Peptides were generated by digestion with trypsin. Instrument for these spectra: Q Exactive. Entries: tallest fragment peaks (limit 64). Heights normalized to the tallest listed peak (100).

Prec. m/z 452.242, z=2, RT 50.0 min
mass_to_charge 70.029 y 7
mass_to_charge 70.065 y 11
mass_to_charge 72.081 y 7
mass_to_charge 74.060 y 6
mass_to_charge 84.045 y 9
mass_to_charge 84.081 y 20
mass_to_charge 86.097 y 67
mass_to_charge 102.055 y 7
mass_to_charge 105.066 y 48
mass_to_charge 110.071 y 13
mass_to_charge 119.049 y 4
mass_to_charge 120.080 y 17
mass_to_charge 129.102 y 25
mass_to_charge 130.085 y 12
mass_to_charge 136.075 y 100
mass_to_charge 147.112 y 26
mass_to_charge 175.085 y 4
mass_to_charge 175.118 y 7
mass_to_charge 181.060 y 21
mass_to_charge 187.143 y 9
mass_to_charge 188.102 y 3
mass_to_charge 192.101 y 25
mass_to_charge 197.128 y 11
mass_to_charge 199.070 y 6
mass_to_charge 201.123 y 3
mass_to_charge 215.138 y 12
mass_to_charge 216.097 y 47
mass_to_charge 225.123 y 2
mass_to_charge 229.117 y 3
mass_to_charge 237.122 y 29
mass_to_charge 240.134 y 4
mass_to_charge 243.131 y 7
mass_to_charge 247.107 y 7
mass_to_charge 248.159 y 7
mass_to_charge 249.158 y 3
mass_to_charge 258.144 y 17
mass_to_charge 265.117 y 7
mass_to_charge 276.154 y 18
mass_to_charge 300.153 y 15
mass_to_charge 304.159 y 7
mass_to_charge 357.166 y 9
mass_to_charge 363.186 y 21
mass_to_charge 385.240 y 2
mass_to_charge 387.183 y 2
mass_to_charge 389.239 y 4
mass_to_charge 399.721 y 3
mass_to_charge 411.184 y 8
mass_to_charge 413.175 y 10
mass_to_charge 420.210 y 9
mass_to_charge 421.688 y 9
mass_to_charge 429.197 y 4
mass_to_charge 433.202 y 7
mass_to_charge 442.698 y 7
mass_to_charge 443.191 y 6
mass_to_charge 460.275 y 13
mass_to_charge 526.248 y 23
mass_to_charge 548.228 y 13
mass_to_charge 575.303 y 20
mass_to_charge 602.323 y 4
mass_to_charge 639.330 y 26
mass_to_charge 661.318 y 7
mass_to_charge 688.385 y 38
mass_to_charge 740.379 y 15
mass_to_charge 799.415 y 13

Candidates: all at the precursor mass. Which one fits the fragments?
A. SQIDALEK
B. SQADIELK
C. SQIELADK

A - SQIDALEK. Series b and y, matched ions: 7 for A, 4 for B and 4 for C.

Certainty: confident
Peak identities: {"immonium E-18": 84.045, "immonium K-17": 84.081, "immonium L/I": 86.097, "immonium E": 102.055, "y1-18": 129.102, "y1-17": 130.085, "y1": 147.112, "a2": 188.102, "b2-17": 199.070, "b2": 216.097, "y2-18": 258.144, "y2": 276.154, "IDA internal": 300.153, "y3": 389.239, "y7-18^2": 399.721, "DALE internal": 429.197, "y4": 460.275, "y5": 575.303, "y6": 688.385, "y7-17": 799.415}